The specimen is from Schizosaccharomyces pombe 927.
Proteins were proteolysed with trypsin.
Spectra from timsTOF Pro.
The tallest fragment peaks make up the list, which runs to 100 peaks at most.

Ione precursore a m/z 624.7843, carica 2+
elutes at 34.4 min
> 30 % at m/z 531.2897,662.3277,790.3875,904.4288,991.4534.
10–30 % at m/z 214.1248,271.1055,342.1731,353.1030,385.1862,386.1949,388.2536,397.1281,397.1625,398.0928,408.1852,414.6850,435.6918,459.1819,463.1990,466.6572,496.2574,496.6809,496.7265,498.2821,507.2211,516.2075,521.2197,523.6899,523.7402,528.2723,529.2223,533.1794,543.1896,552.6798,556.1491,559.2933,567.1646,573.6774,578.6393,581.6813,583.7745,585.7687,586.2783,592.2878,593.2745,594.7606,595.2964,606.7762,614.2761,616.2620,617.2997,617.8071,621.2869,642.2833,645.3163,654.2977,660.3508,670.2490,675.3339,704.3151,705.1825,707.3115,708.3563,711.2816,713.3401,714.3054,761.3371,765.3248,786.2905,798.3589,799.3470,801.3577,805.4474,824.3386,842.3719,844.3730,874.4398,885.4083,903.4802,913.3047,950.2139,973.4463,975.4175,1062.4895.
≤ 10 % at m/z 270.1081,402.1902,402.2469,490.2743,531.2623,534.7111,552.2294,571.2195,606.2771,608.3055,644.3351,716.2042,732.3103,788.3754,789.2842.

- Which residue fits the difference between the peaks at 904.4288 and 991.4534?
  The peaks are 87.0246 apart, matching serine (S) with residue mass 87.0320.

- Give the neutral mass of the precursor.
  That works out to 1247.554 Da: (m/z − 1.00728) × 2.

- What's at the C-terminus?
  R, arginine.

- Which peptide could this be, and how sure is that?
  ADASNQMEQVR - almost certain, 99%

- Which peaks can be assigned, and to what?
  [(662.33, "y5"), (904.43, "y7"), (531.29, "y4"), (790.39, "y6"), (991.45, "y8"), (973.45, "y8-H2O"), (459.18, "b5"), (616.26, "precursor-NH3^2"), (1062.49, "y9"), (402.25, "y3")]

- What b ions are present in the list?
  b5.